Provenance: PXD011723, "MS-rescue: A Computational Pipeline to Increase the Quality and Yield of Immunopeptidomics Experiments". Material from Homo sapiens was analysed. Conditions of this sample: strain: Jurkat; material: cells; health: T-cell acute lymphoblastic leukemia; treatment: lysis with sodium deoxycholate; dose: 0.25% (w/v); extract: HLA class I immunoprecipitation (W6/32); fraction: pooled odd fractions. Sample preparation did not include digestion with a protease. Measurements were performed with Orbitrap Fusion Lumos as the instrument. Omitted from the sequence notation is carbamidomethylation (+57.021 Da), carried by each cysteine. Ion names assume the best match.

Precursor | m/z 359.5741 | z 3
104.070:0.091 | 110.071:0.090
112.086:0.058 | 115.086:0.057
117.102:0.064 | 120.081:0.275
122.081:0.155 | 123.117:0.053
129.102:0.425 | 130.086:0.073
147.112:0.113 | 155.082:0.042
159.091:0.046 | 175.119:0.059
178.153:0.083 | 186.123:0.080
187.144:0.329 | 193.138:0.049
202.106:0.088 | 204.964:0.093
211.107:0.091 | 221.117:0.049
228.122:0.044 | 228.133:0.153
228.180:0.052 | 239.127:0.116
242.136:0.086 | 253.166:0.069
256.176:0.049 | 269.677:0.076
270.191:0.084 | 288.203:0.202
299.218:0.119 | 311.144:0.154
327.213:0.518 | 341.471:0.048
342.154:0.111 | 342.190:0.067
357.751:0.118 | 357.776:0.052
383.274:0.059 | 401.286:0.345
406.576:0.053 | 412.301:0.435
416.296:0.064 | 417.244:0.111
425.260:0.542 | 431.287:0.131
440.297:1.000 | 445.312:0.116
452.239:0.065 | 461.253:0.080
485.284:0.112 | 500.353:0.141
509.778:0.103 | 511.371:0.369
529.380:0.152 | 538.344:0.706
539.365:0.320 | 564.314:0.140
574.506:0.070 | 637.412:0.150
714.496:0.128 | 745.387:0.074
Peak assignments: {"y3 +LRH": 425.260, "y4 +L": 538.344, "y4 2+": 269.677, "y5 +V": 637.412, "b2 +RV": 256.176, "b3 +A": 327.213, "b4 +L": 440.297, "b5 +V": 539.365, "b2-NH3 2+": 120.081, "a2": 228.180, "a3": 299.218, "a4": 412.301, "a5": 511.371, "int(LR)": 270.191, "int(LLR)": 383.274, "imm(H)": 110.071, "imm(R-NH3)": 112.086}
Sequence: RVALVLLRH
Match confidence: 99%
Next best: none
Mods: none
Elemental formula: C49H89N17O10
Theoretical neutral mass: 1075.6978 Da
Precursor mass error: +2.4 ppm
Matched intensity: 49%
Bonds covered: 5 of 8
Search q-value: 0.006
Taxon: Homo sapiens
Stretches of unproven order: R1-V2, L7-H9